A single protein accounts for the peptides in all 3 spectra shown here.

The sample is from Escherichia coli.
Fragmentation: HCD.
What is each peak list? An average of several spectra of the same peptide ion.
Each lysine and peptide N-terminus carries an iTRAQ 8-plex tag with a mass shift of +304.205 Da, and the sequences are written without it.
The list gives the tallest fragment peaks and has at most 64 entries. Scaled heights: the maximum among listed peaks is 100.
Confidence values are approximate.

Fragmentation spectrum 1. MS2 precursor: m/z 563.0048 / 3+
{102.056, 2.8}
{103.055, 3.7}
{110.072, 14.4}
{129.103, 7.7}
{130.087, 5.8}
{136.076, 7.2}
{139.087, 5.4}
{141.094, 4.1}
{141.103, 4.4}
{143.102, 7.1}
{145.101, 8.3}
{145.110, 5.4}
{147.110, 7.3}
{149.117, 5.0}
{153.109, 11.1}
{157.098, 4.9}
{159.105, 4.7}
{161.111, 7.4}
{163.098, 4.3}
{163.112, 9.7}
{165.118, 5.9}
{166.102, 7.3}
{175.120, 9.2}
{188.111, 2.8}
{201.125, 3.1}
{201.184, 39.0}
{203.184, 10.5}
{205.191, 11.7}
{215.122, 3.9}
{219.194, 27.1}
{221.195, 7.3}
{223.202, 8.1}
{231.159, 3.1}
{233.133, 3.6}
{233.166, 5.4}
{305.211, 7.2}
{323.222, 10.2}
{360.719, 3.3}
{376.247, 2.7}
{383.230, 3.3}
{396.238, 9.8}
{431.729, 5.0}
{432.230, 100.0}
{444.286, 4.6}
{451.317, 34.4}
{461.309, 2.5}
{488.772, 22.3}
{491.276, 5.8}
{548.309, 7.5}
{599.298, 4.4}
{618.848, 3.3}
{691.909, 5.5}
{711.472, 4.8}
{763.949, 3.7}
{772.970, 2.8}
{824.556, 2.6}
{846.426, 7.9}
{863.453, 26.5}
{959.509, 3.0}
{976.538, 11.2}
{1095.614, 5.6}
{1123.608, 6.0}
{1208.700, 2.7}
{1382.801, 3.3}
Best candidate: REGTDLFLK
Confidence in the match: 98%
Other possibilities: n/a
Fragment annotation: E immonium (102.056) | b1^2 (231.159) | cleaved tag (305.211) | b5^2 (432.230) | y1 (451.317) | b1 (461.309) | b6^2 (488.772) | b8^2 (618.848) | y3 (711.472) | y4 (824.556) | b5-NH3 (846.426) | b5 (863.453) | b6-NH3 (959.509) | b6 (976.538) | a7 (1095.614) | b7 (1123.608)

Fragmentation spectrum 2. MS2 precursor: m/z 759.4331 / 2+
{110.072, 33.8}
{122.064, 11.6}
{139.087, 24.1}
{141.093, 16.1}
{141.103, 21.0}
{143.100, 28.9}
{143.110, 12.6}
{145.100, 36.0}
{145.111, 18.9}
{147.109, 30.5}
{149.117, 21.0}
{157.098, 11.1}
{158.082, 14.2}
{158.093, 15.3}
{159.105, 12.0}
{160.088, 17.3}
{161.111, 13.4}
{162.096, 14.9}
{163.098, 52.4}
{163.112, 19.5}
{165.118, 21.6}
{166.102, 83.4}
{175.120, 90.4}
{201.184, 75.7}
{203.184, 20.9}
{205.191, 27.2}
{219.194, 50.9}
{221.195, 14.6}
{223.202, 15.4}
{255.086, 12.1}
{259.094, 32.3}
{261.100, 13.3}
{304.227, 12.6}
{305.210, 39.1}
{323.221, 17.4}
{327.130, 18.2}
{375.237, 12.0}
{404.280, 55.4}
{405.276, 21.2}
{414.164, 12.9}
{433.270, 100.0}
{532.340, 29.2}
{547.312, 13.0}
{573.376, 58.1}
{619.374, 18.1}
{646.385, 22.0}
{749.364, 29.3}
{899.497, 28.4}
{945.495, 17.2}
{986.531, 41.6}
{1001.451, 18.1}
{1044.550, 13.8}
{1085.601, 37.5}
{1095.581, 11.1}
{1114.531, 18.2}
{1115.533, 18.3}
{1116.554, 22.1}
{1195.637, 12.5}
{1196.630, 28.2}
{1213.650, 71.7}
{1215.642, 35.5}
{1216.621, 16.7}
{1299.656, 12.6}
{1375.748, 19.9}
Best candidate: QVSPNDVVSIR
Confidence in the match: 99%
Other possibilities: n/a
Fragment annotation: y1-NH3 (158.093) | y1 (175.120) | cleaved tag (305.210) | internal PND (327.130) | y3 (375.237) | a1 (405.276) | internal SPND (414.164) | b1 (433.270) | b2 (532.340) | y5 (573.376) | b3 (619.374) | y8 (899.497) | b6 (945.495) | y9 (986.531) | y10 (1085.601) | b9-NH3 (1213.650)

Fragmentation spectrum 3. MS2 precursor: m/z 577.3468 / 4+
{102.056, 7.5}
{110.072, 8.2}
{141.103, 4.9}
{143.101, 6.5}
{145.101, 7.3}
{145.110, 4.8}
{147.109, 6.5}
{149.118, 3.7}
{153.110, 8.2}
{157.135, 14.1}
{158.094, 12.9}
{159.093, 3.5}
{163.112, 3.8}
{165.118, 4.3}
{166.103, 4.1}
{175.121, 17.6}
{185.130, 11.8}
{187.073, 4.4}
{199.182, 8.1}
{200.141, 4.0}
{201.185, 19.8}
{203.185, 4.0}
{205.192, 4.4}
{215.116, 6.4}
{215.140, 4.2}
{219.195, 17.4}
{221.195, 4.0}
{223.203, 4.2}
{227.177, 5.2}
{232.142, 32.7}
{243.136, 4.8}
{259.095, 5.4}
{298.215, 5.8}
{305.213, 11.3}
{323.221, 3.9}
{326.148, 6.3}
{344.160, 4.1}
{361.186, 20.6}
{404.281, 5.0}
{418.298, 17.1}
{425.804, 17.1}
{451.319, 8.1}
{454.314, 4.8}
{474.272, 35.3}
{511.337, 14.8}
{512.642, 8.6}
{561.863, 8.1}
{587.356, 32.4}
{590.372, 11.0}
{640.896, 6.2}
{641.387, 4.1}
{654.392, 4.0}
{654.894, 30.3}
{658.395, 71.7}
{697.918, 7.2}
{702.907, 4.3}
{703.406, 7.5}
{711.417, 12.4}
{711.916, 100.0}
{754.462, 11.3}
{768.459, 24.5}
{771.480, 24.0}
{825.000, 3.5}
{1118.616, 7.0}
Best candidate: LKGNTGENLLALLEGR
Confidence in the match: 99%
Other possibilities: n/a
Fragment annotation: E immonium (102.056) | internal LA-CO (157.135) | y1-NH3 (158.094) | y1 (175.121) | internal LA (185.130) | internal GE (187.073) | internal LL-CO (199.182) | y2-NH3 (215.116) | internal LE-CO (215.140) | internal LL (227.177) | y2 (232.142) | internal LE (243.136) | internal LLA (298.215) | cleaved tag (305.213) | y3-NH3 (344.160) | y3 (361.186) | b1 (418.298) | b2^2 (425.804) | b3^2 (454.314) | y4 (474.272) | b4^2 (511.337) | b5^2 (561.863) | y5 (587.356) | b6^2 (590.372) | b7^2 (654.894) | y6 (658.395) | b8-H2O^2 (702.907) | b8-NH3^2 (703.406) | b8^2 (711.916) | y7-NH3 (754.462) | b9^2 (768.459) | y7 (771.480) | b10^2 (825.000)

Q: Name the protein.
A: Small ribosomal subunit protein uS4 (rpsD, P0A7V8).

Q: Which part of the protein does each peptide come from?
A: REGTDLFLK (14-22), LKGNTGENLLALLEGR (82-97), QVSPNDVVSIR (136-146).

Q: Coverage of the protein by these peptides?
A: 17% of the sequence (36 out of 206 residues).